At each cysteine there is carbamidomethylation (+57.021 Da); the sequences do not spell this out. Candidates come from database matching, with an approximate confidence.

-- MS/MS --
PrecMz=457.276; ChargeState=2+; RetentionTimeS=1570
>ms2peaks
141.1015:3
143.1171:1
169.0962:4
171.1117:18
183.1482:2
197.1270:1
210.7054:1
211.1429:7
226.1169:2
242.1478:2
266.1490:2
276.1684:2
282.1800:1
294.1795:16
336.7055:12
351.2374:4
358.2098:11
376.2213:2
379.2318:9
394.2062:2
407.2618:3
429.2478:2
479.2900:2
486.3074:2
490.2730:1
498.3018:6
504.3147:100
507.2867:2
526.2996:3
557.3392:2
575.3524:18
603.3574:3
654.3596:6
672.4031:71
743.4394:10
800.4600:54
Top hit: IGAPAPLFK (confidence 99%)
Mods: none
Calculated monoisotopic mass: 912.5433 Da
Explained intensity: 93%
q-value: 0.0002
From protein: Peroxiredoxin (PPAR00522_LOCUS22015, A0A7S0YR55)
Order not shown by the fragments: F8-K9
Explained peaks: 504.3147 [y_4], 672.4031 [y_6], 800.4600 [y_8], 575.3524 [y_5], 171.1117 [b_2], 294.1795 [y_2], 336.7055 [y_6^2+], 358.2098 [int. PLF], 743.4394 [y_7], 379.2318 [int. PAPL], 211.1429 [int. PL], 169.0962 [int. AP], 526.2996 [int. PAPLF], 407.2618 [y_3], 141.1015 [int. AP-CO], 486.3074 [y_4-H2O], 242.1478 [b_3], 183.1482 [int. PL-CO], 429.2478 [int. APLF], 266.1490 [int. PAP], 226.1169 [int. GAP], 507.2867 [b_6], 276.1684 [y_2-H2O], 282.1800 [int. APL], 143.1171 [a_2]

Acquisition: The biological source of the sample is Polytomella sp. SAG 198.80. enzyme=trypsin. Acquisition instrument: Q Exactive HF.